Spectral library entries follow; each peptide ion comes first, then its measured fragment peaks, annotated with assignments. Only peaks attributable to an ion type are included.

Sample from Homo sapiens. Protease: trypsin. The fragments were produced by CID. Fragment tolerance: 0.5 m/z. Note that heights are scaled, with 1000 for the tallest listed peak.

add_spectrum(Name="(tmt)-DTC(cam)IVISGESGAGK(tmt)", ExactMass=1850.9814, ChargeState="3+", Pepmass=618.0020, ms2={376.42: (214, "y1"), 433.37: (830, "y2"), 434.39: (100, "y2 isotope"), 461.28: (31, "y8^2"), 466.41: (128, "b6^2"), 504.38: (199, "y3"), 505.37: (40, "y3 isotope"), 509.90: (119, "b7^2"), 529.42: (89, "b8-H2O^2"), 561.35: (297, "y4"), 602.80: (395, "b9^2"), 606.17: (112, "b3"), 611.96: (36, "parent-H2O^3"), 637.47: (44, "b10-H2O^2"), 646.55: (271, "b10^2"), 648.33: (98, "y5"), 665.96: (445, "b11-H2O^2"), 675.03: (112, "b11^2"), 701.49: (107, "b12-H2O^2"), 710.51: (1000, "b12^2"), 719.27: (64, "b4"), 729.88: (25, "b13-H2O^2"), 739.08: (261, "b13^2"), 818.38: (162, "b5"), 819.48: (45, "b5 isotope"), 931.47: (270, "b6"), 932.50: (63, "b6 isotope"), 1018.53: (42, "b7")})
Match probability: 99%